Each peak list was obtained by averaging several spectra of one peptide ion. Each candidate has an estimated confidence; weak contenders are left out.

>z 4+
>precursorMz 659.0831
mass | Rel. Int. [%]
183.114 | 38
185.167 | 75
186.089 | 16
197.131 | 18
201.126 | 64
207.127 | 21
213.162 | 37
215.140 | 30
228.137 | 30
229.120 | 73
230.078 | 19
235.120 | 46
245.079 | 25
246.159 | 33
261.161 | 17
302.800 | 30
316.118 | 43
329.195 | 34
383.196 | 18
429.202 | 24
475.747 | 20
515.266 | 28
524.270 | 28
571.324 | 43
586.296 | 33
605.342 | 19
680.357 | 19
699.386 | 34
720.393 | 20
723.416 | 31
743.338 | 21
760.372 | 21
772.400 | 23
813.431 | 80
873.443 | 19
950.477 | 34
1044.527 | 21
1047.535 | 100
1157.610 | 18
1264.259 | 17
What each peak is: 329.195 y3, 515.266 y5, 586.296 y6, 699.386 y7, 813.431 y8, 950.477 y9, 475.747 y9 2+, 1047.535 y10, 524.270 y10 2+, 229.120 b2, 429.202 b4, 201.126 a2, 197.131 internal VP, 207.127 internal PH-CO, 228.137 internal NL, 235.120 internal PH, 245.079 internal DE, 316.118 internal DEA
Peptide call: LDEALWAR[+0.9840]PAESFVPHNLAGEGPR, probability 85%
Mods: citrullination on R8; Formula: C118H177N33O36; Calculated monoisotopic mass: 2632.3034 Da; Share of listed intensity explained: 56%; Protein: DNA polymerase III subunit chi (holC, P28905); Taxon: Escherichia coli; Stretches of unproven order: L1-D2, E3-A4, L5-V14, G20-E21, G22-R24

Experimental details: The sample material stems from Escherichia coli. Acquired with HCD fragmentation.